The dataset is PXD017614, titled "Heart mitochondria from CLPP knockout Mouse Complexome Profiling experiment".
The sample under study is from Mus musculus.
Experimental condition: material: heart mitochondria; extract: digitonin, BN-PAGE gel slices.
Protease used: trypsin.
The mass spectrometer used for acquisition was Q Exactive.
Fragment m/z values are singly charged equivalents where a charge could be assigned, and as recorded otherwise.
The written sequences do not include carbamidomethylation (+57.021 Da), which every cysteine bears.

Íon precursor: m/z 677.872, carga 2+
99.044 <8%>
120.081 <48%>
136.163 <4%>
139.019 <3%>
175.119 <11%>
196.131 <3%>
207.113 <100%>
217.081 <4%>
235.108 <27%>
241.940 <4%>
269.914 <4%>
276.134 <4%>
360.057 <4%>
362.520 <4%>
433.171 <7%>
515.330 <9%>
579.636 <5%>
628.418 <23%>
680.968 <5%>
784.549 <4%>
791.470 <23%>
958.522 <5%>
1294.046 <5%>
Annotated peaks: 175.119 y1, 515.330 y4, 628.418 y5, 791.470 y6, 235.108 b2, 433.171 b4-H2O, 207.113 a2, 217.081 internal-TD, 120.081 imm(F)
First choice: SFTDLYIQVIR
Confidence: firm, 99%
Other candidates: none in contention
Chemical formula: C63H99N15O18
Monoisotopic mass: 1353.7293 Da
Intensity explained: 81%
Precursor neutral mass: 1353.729 Da
Residues the ladder does not order: S1-F2, T3-L5, Q8-I10